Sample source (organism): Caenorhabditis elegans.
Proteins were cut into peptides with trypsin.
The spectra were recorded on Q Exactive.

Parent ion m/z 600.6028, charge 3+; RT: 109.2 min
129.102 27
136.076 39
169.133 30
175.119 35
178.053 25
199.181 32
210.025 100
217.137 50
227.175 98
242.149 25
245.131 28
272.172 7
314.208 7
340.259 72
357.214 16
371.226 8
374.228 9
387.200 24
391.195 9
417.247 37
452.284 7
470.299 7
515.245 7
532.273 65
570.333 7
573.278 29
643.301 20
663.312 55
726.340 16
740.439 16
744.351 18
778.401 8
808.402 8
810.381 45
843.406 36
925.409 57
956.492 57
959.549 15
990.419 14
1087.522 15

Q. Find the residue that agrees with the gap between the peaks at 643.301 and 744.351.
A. Gap 101.050: threonine (T), residue mass 101.048.

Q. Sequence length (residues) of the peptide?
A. 16 residues.

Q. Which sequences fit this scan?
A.
- GKDDVGATMDFMDLER | 99%

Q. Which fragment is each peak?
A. 175.119 (y1) | 417.247 (y3) | 515.245 (b5) | 532.273 (y4) | 643.301 (b7) | 663.312 (y5) | 726.340 (b8-H2O) | 744.351 (b8) | 810.381 (y6) | 925.409 (y7) | 990.419 (b10)